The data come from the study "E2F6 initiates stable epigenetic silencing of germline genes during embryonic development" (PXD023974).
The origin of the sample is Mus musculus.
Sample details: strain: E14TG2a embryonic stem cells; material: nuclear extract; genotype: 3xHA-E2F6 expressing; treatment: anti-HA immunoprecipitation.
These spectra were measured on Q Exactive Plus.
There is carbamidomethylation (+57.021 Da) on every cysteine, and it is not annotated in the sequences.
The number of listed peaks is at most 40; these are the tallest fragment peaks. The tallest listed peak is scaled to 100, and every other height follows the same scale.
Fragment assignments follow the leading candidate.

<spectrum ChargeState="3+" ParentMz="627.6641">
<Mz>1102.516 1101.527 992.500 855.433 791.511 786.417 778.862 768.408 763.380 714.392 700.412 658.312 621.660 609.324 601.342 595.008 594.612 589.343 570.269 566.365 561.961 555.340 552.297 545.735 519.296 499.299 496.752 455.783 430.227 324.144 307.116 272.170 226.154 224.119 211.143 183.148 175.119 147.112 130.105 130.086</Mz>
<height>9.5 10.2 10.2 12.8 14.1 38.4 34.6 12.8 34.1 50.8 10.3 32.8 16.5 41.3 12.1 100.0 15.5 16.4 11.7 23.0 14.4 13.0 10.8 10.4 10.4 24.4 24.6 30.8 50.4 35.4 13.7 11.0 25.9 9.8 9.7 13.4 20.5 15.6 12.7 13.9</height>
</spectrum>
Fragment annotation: nothing assigned
Rank 1: not identified
Observed mass: 1879.970 Da